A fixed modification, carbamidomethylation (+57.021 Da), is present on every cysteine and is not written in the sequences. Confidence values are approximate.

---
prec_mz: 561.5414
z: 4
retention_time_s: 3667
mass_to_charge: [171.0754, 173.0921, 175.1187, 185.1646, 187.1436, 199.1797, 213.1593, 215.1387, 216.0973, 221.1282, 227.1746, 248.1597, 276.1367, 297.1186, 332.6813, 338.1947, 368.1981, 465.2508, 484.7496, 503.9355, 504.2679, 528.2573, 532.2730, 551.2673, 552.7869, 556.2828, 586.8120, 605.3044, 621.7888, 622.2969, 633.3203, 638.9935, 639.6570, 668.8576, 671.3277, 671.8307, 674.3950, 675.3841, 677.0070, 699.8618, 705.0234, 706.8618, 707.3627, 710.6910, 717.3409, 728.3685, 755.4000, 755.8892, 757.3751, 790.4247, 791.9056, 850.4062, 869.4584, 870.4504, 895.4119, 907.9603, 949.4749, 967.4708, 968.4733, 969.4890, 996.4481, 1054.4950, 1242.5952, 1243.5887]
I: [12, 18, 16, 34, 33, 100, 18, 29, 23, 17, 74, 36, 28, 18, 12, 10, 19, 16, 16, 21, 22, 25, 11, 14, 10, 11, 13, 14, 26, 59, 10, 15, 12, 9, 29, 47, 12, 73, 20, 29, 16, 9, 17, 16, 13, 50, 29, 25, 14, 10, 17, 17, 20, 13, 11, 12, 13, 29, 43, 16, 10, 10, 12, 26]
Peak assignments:
675.38 y6
338.19 y6²⁺
869.46 y8 +GH
586.81 y11²⁺ +GFV
699.86 y13²⁺ +PE
757.38 y14²⁺ +D
638.99 y18³⁺
677.01 y19³⁺ +N
710.69 y20³⁺ +T
215.14 b2 +LT
949.47 y18-NH3²⁺
1054.50 b10-NH3
187.14 a2
Assignment: LTNTATKDPEGFVGHPVNAFK
Est. probability: 0.90
Not ruled out: none
Modifications: none; Chemical formula: C101H155N27O31; Share of listed intensity explained: 20%; Residues the ladder does not order: T4-K7, P9-E10, G11-V13, G14-H15, P16-K21

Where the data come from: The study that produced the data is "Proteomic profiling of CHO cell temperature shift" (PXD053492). The sample was taken from Cricetulus griseus. Conditions of this sample: strain: CHO-K1 (monoclonal antibody producing); material: cells; medium: SFM-II; treatment: temperature shift to 31 °C. Proteins were cut into peptides with trypsin. Spectra from Orbitrap Eclipse, fragmentation method HCD.